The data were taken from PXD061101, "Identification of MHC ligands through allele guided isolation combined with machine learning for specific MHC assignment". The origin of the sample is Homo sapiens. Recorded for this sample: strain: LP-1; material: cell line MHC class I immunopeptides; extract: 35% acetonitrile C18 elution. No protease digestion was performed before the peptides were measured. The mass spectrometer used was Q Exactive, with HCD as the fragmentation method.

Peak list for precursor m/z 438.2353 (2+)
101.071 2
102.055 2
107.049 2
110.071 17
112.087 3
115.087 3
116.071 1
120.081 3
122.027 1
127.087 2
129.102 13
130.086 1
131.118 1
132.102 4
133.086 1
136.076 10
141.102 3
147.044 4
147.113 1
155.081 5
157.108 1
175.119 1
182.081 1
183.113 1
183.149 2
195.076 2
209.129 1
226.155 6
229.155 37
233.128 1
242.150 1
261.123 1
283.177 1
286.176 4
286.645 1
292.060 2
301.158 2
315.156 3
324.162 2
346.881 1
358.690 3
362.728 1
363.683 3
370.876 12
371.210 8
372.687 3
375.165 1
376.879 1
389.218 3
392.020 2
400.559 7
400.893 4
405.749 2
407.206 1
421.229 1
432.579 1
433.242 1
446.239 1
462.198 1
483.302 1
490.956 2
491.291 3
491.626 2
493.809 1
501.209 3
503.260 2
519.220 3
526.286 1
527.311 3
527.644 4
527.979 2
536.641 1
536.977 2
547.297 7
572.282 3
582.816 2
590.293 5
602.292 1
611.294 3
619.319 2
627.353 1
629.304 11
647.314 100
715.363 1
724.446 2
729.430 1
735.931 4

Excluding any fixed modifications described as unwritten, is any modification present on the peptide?
The answer is no.

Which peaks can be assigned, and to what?
132.102 = y1 +L, 229.155 = y2 +P, 286.176 = y3 +G, 226.155 = b2 +KP, 389.218 = b3 +Y, 446.239 = b4 +G, 503.260 = b5 +G, 590.293 = b6 +S, 647.314 = b7 +G, 324.162 = b7++, 372.687 = b8++ +P, 209.129 = b2-NH3, 371.210 = b3-H2O, 572.282 = b6-H2O, 286.645 = b6-H2O++, 629.304 = b7-H2O, 315.156 = b7-H2O++, 363.683 = b8-H2O++, 619.319 = a7, 127.087 = internal-GP-CO, 155.081 = internal-GP, 233.128 = internal-PY-CO, 261.123 = internal-PY, 375.165 = internal-PYGG, 462.198 = internal-PYGGS, 519.220 = internal-PYGGSG, 136.076 = Imm-Y

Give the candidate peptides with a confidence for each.
KPYGGSGPL
Confidence in the match: 99%
Runners-up: none